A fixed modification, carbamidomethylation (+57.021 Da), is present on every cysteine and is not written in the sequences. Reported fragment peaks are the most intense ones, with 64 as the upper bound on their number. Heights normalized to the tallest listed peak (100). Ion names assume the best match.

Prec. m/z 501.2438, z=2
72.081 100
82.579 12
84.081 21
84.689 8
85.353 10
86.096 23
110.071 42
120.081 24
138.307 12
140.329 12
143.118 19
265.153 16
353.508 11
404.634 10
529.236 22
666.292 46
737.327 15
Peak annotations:
imm(V)	72.081
b5	666.292
imm(H)	110.071
imm(F)	120.081
b4	529.236
y2	265.153
b6	737.327
Peptide: ERENHAVF (prob. 90%)
Mods: none
Molecular formula: C43H64N14O14
Monoisotopic mass: 1000.4726 Da
Share of listed intensity explained: 66%
Source protein: Putative methylthiotransferase HP_0285 (HP_0285, P56130)
Residues: 411-418
Species: Helicobacter pylori
Residues whose order the peaks leave open: E1-N4, V7-F8

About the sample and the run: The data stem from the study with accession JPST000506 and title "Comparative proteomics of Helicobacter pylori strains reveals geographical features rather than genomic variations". The sample: organism: Helicobacter pylori. Proteins were cut into peptides with trypsin.